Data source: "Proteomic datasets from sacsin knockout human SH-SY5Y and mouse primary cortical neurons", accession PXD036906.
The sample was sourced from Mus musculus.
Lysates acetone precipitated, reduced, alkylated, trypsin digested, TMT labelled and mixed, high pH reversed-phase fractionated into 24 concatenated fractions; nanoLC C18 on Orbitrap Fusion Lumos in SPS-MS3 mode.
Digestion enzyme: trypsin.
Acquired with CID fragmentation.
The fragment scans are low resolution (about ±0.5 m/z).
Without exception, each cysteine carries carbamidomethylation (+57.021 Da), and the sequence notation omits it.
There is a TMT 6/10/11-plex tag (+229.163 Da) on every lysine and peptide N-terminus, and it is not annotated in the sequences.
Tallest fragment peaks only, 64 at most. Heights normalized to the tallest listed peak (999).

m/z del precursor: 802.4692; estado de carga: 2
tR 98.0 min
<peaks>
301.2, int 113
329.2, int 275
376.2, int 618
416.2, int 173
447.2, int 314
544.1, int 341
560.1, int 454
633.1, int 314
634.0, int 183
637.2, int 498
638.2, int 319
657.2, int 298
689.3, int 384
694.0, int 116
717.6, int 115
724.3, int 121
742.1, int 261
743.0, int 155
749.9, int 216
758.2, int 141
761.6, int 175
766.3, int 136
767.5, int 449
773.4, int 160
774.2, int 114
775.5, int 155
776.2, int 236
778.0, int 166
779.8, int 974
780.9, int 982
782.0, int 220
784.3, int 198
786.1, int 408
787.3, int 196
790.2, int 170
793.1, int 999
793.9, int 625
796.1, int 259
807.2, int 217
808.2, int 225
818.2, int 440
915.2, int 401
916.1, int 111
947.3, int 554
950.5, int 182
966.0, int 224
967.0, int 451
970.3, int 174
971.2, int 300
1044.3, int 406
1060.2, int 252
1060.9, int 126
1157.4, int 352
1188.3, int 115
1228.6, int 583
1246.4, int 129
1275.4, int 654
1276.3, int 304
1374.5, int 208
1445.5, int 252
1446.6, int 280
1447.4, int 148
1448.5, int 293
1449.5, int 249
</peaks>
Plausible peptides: {"VSQLEEELAK": "99%"}
Modifications: only the fixed ones
Formula: C65[13C]8H124N14[15N]2O23
Error: +0.3 ppm
Explained intensity: 45%
From protein: Golgb1 protein (Golgb1, B2RWW2)
Location: 1003-1012
Protein's organism: Mus musculus
Peak labels: 376.2 (y1) | 447.2 (y2) | 560.1 (y3) | 689.3 (y4) | 818.2 (y5) | 947.3 (y6) | 1060.2 (y7) | 1188.3 (y8) | 1275.4 (y9) | 329.2 (b1) | 416.2 (b2) | 544.1 (b3) | 657.2 (b4) | 786.1 (b5) | 915.2 (b6) | 1044.3 (b7) | 1157.4 (b8) | 1228.6 (b9) | 758.2 (a5) | 793.1 (p-H2O++) | 787.3 (b5 13C) | 916.1 (b6 13C) | 1276.3 (y9 13C)